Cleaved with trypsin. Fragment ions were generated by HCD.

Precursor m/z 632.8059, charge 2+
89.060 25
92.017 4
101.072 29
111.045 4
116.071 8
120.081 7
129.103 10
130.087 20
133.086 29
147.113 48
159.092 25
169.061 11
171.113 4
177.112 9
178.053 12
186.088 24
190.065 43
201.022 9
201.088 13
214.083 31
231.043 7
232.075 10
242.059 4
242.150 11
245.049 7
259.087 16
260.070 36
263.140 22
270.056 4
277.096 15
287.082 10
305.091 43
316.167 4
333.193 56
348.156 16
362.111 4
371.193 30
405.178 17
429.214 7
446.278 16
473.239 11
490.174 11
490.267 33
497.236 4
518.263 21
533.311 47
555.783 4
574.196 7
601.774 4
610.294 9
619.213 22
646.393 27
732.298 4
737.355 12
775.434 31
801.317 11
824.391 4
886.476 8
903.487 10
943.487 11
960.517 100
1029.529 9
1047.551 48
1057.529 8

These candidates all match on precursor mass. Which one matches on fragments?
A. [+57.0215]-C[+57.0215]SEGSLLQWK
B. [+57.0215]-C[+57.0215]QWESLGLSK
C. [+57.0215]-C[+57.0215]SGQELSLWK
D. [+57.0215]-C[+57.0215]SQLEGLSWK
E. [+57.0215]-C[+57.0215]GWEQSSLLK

[+57.0215]-C[+57.0215]SGQELSLWK (C). Matched b and y ions by option: 5 for A, 2 for B, 14 for C, 7 for D and 2 for E.

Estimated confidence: 0.90
Labelled peaks: 960.517 = y8; 333.193 = y2; 147.113 = y1; 1047.551 = y9; 533.311 = y4; 305.091 = b2; 190.065 = a1; 775.434 = y6; 371.193 = internal-QEL; 101.072 = imm. Q; 646.393 = y5; 159.092 = imm. W; 186.088 = internal-GQ; 619.213 = b5; 130.087 = y1-NH3; 446.278 = y3; 277.096 = a2; 943.487 = y8-NH3; 490.174 = b4; 801.317 = b7-H2O; 903.487 = y7; 287.082 = b2-H2O; 129.103 = y1-H2O; 1029.529 = y9-H2O; 886.476 = y7-NH3; 732.298 = b6; 362.111 = b3; 316.167 = y2-NH3